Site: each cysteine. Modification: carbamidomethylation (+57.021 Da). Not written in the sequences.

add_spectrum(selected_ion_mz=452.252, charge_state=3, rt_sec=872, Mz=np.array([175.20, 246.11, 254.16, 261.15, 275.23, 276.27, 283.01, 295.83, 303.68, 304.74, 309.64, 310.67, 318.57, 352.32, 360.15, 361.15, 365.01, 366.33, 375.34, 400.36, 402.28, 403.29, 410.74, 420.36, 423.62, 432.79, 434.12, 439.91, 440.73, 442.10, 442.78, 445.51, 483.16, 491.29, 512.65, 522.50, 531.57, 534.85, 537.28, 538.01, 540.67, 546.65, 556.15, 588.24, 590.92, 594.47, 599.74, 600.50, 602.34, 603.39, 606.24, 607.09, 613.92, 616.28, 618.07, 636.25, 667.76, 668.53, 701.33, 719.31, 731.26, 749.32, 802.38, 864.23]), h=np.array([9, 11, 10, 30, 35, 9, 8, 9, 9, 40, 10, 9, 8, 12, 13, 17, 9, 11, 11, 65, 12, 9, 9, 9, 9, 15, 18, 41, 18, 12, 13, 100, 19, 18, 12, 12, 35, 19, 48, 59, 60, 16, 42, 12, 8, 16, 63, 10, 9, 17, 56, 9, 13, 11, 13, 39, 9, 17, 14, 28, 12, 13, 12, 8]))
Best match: GVHQITLDTDKK (confidence 99%)
Calculated mass: 1353.7252 Da | Intensity explained: 38% | Bond coverage: 8 of 11 | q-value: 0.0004 | Source protein: 6-phosphogluconolactonase (C8U37_105129, A0A2T5IN36) | Location: 17-28 | Observed mass: 1353.734 Da | Stretches of unproven order: G1-V2, Q4-I5
Interpreted peaks:
m/z 400.36: y10+++
m/z 599.74: y10++
m/z 540.67: b10++
m/z 606.24: y5
m/z 636.25: b6
m/z 531.57: y9++
m/z 275.23: y2
m/z 719.31: y6
m/z 483.16: b9++
m/z 491.29: y4
m/z 432.79: b8++
m/z 360.15: y6++
m/z 749.32: b7
m/z 588.24: y5-H2O
m/z 375.34: b7++
m/z 410.74: y7++
m/z 607.09: y5 isotope
m/z 318.57: b6++

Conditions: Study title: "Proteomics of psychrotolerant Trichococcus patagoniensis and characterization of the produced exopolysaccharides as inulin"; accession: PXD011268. Organism(s): Trichococcus patagoniensis. Sample conditions: strain: DSM 18806T; material: cells; treatment: growth at 0 °C; extract: French press lysate, in-gel tryptic digest; fraction: gel slice c. The peptides result from digestion with trypsin. Which instrument and fragmentation? LTQ Orbitrap and CID. The fragment scans are low resolution (about ±0.5 m/z).